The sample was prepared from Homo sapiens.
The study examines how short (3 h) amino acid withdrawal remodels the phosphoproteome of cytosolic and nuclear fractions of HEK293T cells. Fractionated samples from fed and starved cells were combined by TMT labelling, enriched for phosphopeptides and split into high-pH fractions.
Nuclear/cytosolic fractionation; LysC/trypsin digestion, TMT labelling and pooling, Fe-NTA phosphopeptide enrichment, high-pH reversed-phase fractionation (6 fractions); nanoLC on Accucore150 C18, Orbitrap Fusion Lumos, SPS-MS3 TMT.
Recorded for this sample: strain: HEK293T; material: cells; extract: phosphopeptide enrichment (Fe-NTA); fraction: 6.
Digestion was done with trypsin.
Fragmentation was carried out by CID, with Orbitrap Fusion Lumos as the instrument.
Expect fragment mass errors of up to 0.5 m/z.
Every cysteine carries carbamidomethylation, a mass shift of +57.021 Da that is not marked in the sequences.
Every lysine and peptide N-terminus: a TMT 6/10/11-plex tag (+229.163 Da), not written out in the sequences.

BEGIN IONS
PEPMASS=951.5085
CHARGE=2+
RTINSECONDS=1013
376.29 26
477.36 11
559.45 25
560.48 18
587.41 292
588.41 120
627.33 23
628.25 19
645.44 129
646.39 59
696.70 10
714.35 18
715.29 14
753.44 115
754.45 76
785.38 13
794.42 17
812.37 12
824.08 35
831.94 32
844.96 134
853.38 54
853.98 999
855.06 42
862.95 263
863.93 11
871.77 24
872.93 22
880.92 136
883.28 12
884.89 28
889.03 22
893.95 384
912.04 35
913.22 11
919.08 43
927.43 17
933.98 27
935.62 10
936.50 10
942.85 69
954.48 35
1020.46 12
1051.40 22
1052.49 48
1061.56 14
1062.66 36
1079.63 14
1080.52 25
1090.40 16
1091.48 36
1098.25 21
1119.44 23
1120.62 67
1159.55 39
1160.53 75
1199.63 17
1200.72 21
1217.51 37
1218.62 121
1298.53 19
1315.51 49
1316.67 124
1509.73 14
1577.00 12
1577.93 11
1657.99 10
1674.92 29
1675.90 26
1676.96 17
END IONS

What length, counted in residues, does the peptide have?
Length: 11 residues.

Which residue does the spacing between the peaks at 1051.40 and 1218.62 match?
The gap is 167.22, which matches serine (S) with phosphorylation, residue mass 167.00.

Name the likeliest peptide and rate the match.
KPS[Phospho]PAAS[Phospho]PATK (95%)

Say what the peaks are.
376.29 = y1, 559.45 = a1, 587.41 = b1, 588.41 = b1+i, 627.33 = y4-H2O, 645.44 = y4, 646.39 = y4+i, 714.35 = y5-H3PO4, 753.44 = b3-H3PO4, 785.38 = y6-H3PO4, 954.48 = y7, 1051.40 = y8, 1062.66 = a6, 1120.62 = y9-H3PO4, 1159.55 = b7-H3PO4, 1200.72 = y9-H2O, 1217.51 = y10-H3PO4, 1218.62 = y9, 1315.51 = y10

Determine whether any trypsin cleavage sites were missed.
No.

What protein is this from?
MICAL-like protein 1 (MICALL1, Q8N3F8), residues 638 to 648.